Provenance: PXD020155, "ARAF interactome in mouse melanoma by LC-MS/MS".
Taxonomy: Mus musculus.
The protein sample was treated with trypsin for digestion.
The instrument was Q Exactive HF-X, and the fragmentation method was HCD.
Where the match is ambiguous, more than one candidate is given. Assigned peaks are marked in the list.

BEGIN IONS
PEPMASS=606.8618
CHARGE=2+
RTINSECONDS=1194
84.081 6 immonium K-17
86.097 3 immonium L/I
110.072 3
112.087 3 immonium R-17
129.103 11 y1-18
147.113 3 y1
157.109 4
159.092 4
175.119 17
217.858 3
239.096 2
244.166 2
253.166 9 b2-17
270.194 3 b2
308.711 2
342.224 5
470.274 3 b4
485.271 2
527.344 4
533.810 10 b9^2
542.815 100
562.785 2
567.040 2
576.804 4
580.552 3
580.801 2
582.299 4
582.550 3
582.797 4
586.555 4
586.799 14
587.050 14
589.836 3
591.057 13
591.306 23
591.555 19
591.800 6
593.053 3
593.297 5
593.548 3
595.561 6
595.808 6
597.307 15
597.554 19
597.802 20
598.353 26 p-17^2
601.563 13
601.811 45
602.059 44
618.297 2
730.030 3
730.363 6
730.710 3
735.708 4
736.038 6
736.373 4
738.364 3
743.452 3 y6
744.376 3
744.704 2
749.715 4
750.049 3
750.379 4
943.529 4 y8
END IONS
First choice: LRAEAQQLRK
Confidence: fairly high, 90%
PTMs: none
Monoisotopic mass: 1211.7099 Da
Bonds covered: 3 of 9
Source protein: Hsp90 co-chaperone Cdc37 (Cdc37, Q61081)
Residues: 85-94
Measured neutral mass: 1211.709 Da
Residues whose order the peaks leave open: L1-R2, A3-E4, A5-R9